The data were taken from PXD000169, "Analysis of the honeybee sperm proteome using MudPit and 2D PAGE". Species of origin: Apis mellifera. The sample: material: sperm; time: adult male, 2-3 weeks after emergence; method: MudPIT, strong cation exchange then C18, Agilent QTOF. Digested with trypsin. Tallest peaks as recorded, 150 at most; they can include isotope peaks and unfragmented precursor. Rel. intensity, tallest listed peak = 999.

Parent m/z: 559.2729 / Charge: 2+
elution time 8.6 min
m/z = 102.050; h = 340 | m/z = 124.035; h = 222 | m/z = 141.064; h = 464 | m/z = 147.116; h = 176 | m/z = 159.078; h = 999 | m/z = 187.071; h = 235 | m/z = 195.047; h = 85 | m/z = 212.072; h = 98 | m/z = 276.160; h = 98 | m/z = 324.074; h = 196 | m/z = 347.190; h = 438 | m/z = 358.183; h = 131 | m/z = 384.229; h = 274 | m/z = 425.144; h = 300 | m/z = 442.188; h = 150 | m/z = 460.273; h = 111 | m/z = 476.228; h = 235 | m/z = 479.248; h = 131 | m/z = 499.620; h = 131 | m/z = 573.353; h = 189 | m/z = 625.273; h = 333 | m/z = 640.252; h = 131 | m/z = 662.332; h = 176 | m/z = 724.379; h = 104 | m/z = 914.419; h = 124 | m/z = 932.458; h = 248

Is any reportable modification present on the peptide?
None.

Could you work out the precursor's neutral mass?
In daltons, 1116.531, from (m/z − 1.00728) × 2.

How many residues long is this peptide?
Residue count: 10.

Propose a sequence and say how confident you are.
GENDELIAEK
How sure: firm, 99%

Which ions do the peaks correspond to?
159.08 (a2), 347.19 (y3), 187.07 (b2), 573.35 (y5), 147.12 (y1), 640.25 (b6-H2O), 914.42 (y8-NH3), 460.27 (y4), 276.16 (y2)

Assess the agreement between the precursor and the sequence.
Computed m/z 559.2722, giving +1.2 ppm error.

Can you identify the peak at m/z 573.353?
The peak at m/z 573.353 belongs to y5, i.e. the last 5 residues (LIAEK), charge 1+.

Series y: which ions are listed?
y1, y2, y3, y4 and y5.

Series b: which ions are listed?
b2.